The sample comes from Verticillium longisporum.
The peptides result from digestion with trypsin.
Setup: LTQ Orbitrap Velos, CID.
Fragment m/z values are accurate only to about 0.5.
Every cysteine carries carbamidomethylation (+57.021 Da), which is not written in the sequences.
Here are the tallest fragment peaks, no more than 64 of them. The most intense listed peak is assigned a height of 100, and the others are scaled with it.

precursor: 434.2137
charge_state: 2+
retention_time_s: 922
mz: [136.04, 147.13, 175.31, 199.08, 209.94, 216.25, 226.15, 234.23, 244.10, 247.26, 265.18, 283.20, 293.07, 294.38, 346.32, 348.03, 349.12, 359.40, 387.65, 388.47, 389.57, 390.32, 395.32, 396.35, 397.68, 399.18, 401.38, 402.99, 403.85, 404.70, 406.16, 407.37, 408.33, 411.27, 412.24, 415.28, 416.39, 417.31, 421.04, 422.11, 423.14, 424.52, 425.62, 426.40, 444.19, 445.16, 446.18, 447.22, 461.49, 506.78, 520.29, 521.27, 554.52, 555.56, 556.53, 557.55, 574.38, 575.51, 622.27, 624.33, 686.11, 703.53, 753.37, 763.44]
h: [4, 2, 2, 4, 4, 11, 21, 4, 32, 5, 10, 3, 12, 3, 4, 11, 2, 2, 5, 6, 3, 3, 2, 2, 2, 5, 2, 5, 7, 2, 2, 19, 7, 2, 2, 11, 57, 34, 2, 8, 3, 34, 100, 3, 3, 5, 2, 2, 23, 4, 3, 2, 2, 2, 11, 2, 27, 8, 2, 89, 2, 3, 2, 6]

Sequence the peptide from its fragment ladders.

Taking the precursor at m/z 434.2137 with its charge of 2+, we get a neutral mass of 866.413 Da.

Beginning at water plus a proton (19.018), read the y ions from the C-terminus:
y1 147.13: +128.11 = K/Q
y2 234.23: +87.10 = S
y3 348.03: +113.80 = N
y4 461.49: +113.46 = L/I
y5 624.33: +162.84 = Y
y6 753.37: +129.04 = E
The last y ion falls 114.05 short of MH+, which corresponds to N

b-ion ladder, read starting at the N-terminus, from a single proton (1.007):
b2 244.10: +243.09 = a gap that could be D + K/Q, or E + N, or G + W, or R + S
b3 407.37: +163.27 = Y
b4 520.29: +112.92 = L/I
From: last b ion; to: whole peptide (MH+ - H2O); difference: 329.12 = a gap that this step does not resolve

The matching peptide is NEYLNSK; 866.413 Da is its calculated mass. The ladders do not distinguish L from I or K from Q.

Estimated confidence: 99%
Peaks accounted for:
147.13: y1
234.23: y2
348.03: y3
461.49: y4
624.33: y5
753.37: y6
244.10: b2
407.37: b3
520.29: b4
226.15: b2-H2O
216.25: a2 or y2-H2O
425.62: precursor-H2O²⁺
136.04: imm(Y)
408.33: b3 M+1